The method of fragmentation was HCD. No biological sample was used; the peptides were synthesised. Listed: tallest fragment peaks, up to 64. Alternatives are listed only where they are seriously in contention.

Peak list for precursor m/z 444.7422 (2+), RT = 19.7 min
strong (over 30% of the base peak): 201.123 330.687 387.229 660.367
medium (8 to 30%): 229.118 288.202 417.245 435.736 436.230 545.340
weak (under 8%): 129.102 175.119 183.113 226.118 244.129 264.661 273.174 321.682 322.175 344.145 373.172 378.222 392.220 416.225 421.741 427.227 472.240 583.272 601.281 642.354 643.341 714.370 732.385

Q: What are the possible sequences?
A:
  DIDKELR, confident, 99%

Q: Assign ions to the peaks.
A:
175.119,y1
201.123,a2
229.118,b2
244.129,internal-DK
264.661,y4-NH3(2+)
273.174,y4(2+)
288.202,y2
321.682,y5-H2O(2+)
322.175,y5-NH3(2+)
330.687,y5(2+)
344.145,b3
373.172,internal-DKE
378.222,y6-H2O(2+)
387.229,y6(2+)
417.245,y3
435.736,parent-H2O(2+)
436.230,parent-NH3(2+)
472.240,b4
545.340,y4
583.272,b5-H2O
601.281,b5
642.354,y5-H2O
643.341,y5-NH3
660.367,y5
714.370,b6

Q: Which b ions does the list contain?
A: b2, b3, b4, b5 and b6.

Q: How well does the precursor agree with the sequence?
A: Computed m/z 444.7429, giving -1.6 ppm error.